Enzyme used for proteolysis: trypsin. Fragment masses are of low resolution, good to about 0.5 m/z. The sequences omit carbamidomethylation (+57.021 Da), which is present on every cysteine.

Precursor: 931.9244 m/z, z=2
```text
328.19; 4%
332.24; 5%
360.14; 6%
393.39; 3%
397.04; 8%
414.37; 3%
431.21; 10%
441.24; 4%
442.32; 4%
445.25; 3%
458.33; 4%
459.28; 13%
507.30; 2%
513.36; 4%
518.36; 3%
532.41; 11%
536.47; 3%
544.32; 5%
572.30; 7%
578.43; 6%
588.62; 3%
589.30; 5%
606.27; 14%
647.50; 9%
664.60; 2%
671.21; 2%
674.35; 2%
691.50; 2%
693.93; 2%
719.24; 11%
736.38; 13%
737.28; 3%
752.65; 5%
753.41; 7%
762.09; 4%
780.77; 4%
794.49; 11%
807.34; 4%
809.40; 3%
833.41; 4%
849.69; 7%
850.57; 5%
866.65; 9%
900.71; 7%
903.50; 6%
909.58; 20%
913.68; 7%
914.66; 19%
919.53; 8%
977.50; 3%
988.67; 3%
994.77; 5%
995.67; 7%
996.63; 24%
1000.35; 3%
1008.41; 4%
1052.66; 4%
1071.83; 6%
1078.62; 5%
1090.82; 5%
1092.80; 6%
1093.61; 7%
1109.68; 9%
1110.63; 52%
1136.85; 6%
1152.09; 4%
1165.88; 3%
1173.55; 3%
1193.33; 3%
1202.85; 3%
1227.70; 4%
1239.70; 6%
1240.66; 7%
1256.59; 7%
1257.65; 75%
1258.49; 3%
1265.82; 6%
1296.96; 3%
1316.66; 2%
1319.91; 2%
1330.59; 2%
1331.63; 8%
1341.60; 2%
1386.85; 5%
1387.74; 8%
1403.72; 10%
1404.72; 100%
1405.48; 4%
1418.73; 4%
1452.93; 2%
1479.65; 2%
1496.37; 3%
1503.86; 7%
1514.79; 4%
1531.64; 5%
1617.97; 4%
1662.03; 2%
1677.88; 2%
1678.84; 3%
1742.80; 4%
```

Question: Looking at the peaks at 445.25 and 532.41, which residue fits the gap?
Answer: Spacing 87.16 -> serine (S), residue mass 87.03.

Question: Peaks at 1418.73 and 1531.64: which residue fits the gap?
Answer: Difference 112.91, in line with leucine or isoleucine (L/I) (residue mass 113.08).

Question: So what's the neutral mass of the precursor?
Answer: 1861.834 Da, from (m/z − 1.00728) × 2.

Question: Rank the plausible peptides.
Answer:
- MNNVFFNSDFDSIFR(+10.01)	firm, 99%

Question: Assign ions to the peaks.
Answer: y(3) +IFR(+10.01) 445.25 | y(4) +S 532.41 | y(5) +D 647.50 | y(6) +F 794.49 | y(7) +D 909.58 | y(8) +S 996.63 | y(9) +N 1110.63 | y(10) +F 1257.65 | y(11) +F 1404.72 | y(12) +V 1503.86 | y(13) +N 1617.97 | y(14)++ +N 866.65 | b(3) +MNN 360.14 | b(4) +V 459.28 | b(5) +F 606.27 | b(6) +F 753.41 | b(11) 1331.63 | b(12) +S 1418.73 | b(13) +I 1531.64 | b(14) +F 1678.84 | y(9)-NH3 1093.61 | y(10)-H2O 1239.70 | y(10)-NH3 1240.66 | y(11)-NH3 1387.74 | b(4)-H2O 441.24 | b(5)-NH3 589.30 | b(6)-NH3 736.38 | b(13)-NH3 1514.79 | a(4) 431.21 | a(5) 578.43 | b(6)-NH3 iso1 737.28 | y(10) iso1 1258.49